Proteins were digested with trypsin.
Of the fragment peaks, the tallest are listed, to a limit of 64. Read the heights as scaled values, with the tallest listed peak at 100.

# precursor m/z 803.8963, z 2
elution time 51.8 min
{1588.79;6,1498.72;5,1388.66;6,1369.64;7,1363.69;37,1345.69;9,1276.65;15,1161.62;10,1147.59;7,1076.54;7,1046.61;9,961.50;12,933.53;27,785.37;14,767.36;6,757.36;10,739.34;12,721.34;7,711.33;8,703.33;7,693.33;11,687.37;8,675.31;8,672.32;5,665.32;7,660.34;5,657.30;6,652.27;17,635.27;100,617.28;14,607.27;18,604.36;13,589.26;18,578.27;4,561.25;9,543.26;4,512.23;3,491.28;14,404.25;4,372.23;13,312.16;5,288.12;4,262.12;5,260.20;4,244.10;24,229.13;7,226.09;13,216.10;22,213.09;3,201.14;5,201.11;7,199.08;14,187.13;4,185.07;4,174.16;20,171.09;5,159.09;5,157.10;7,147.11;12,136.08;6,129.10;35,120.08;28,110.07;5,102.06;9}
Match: NESDDLESILSTGVK
Conf.: 99%
Other candidates: none
Mods: none; Calculated monoisotopic mass: 1605.7734 Da; Explained intensity: 24%; Backbone bonds with an ion: 9 of 14; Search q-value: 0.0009; Residues whose order the peaks leave open: N1-E2, E7-I9, T12-V14
Explained peaks: {"imm(E)": 102.06, "y1": 147.11, "a2": 216.10, "y4": 404.25, "y5": 491.28, "y6": 604.36, "y9": 933.53, "y10": 1046.61, "y11": 1161.62, "y12": 1276.65, "y13-H2O": 1345.69, "y13": 1363.69}